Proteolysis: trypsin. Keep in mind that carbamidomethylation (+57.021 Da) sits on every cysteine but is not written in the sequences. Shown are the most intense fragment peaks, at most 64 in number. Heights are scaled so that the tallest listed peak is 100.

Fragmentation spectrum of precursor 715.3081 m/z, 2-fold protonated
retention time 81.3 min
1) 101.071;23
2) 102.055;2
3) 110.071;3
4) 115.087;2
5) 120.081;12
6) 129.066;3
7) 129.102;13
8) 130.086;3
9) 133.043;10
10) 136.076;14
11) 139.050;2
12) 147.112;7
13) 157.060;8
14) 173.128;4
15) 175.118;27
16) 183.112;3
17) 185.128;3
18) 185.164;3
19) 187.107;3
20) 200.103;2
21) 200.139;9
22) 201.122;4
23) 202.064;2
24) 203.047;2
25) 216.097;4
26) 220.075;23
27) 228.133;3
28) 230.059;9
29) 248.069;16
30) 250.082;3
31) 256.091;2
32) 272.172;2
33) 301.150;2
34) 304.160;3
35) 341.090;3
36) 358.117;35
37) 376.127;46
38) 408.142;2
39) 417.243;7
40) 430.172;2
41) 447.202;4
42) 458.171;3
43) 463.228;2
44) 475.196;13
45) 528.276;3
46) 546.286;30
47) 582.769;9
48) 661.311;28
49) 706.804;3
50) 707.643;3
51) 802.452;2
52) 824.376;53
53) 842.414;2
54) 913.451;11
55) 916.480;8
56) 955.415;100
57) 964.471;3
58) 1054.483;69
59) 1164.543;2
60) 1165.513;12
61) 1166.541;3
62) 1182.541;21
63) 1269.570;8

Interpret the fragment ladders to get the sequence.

The 2+ precursor at m/z 715.3081 corresponds to a neutral mass of 1428.602 Da.

y series, C-terminal residue first, counted from water plus a proton (19.018):
y1 175.118: +156.100 = R
y2 304.160: +129.042 = E
y3 417.243: +113.083 = L/I
y4 546.286: +129.043 = E
y5 661.311: +115.025 = D
y6 824.376: +163.065 = Y
y7 955.415: +131.039 = M
y8 1054.483: +99.068 = V
y9 1182.541: +128.058 = Q
y10 1269.570: +87.029 = S
Last y ion to whole peptide (MH+): 160.04 = C(+57.02)

The b series is read from the N-terminus and starts from a proton (1.007):
b2 248.069: +247.062 = a gap that fits C(+57.02) + S (order open)
b3 376.127: +128.058 = Q
b4 475.196: +99.069 = V

We match the spectrum to CSQVMYDELER, calculated mass 1428.601 Da. The masses do not tell L from I, so that choice is not read from the ladders.

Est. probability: 0.99
Ions assigned:
m/z 101.071: imm(Q)
m/z 102.055: imm(E)
m/z 133.043: a1
m/z 136.076: imm(Y)
m/z 175.118: y1
m/z 200.139: QV-CO internal
m/z 216.097: SQ internal
m/z 220.075: a2
m/z 228.133: QV internal
m/z 230.059: b2-H2O
m/z 248.069: b2
m/z 304.160: y2
m/z 358.117: b3-H2O
m/z 376.127: b3
m/z 408.142: YDE internal
m/z 417.243: y3
m/z 447.202: a4
m/z 458.171: b4-NH3
m/z 475.196: b4
m/z 528.276: y4-H2O
m/z 546.286: y4
m/z 582.769: y9-H2O++
m/z 661.311: y5
m/z 824.376: y6
m/z 955.415: y7
m/z 1054.483: y8
m/z 1165.513: y9-NH3
m/z 1182.541: y9
m/z 1269.570: y10